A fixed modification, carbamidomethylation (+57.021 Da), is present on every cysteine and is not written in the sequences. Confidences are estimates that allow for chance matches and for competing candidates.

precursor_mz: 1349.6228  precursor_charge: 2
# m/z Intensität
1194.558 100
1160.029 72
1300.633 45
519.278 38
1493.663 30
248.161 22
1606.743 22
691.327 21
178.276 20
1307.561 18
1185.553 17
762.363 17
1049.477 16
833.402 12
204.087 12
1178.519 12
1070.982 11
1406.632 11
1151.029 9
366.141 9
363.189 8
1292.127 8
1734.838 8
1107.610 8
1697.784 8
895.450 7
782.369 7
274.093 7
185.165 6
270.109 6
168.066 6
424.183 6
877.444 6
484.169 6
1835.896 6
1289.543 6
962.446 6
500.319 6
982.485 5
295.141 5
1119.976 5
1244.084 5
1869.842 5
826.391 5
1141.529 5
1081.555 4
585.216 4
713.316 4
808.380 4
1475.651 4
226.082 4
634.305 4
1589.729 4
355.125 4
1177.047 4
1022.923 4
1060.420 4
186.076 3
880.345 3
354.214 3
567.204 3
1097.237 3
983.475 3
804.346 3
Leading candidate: LVPS[+79.9663]QEETKLSVEESEAAGDGVDTK - 95%
Molecular formula: C109H181N28O49P
Calculated mass: 2697.2270 Da
Backbone bonds with an ion: 16 of 24
Neutral mass: 2697.231 Da
Order not shown by the fragments: L1-E7, G21-V22, T24-K25
Matched peaks:
248.161: y2+
363.189: y3+
519.278: y5+
634.305: y6+
691.327: y7+
762.363: y8+
833.402: y9+
962.446: y10+
1049.477: y11+
1178.519: y12+
1307.561: y13+
1406.632: y14+
1493.663: y15+
1606.743: y16+
1734.838: y17+
1835.896: y18+
1289.543: y13-H2O+
1475.651: y15-H2O+
1589.729: y16-NH3+
1194.558: y23-H3PO4++
1244.084: y24-H3PO4++
1107.610: b10-H3PO4+
1160.029: b22-NH3++
1177.047: b23-H3PO4++
185.165: a2+
1300.633: precursor-H3PO4++

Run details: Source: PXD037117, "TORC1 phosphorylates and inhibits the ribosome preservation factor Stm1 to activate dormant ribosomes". The study's record names Saccharomyces cerevisiae and Homo sapiens. The sample: extract: phosphopeptides (Fe(III)-IMAC enrichment). Which instrument? Orbitrap Fusion Lumos.